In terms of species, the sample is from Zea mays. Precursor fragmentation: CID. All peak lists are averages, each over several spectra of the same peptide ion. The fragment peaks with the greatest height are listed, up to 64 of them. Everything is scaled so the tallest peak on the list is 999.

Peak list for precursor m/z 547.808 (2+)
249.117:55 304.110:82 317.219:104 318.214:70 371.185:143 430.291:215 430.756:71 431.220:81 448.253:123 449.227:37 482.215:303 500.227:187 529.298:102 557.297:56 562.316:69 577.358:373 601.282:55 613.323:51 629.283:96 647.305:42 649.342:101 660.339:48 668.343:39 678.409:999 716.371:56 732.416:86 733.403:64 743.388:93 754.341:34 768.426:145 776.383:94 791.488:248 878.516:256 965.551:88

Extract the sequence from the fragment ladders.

The precursor's neutral mass is 1093.601 Da, given m/z 547.808 and charge 2+.

y fragments, read from the C-terminus, starting with one water and one proton (19.018):
y? 317.219: +298.201 = an open gap
y? 430.291: +113.072 = L/I
y? 577.358: +147.067 = F
y? 678.409: +101.051 = T
y? 791.488: +113.079 = L/I
y? 878.516: +87.028 = S
y? 965.551: +87.035 = S
Subtract the last y ion from the whole peptide (MH+): 129.06 = E

Reading, N- to C-terminus: ESSLTFL{298.201} (unresolved stretches are given as masses). Leu and Ile weigh the same, so both are written L.

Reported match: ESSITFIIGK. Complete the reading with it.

298.201 Da is IGK, whose residues add up to 298.200.
The whole peptide comes to 1093.602 Da, against 1093.601 measured.

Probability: 0.99
Annotated peaks: 317.219 y3+ | 430.291 y4+ | 577.358 y5+ | 678.409 y6+ | 791.488 y7+ | 878.516 y8+ | 965.551 y9+ | 304.110 b3+ | 430.756 y8-H2O++ | 500.227 b5-H2O+ | 647.305 b6-H2O+ | 249.117 int(TF) | 449.227 int(SITF)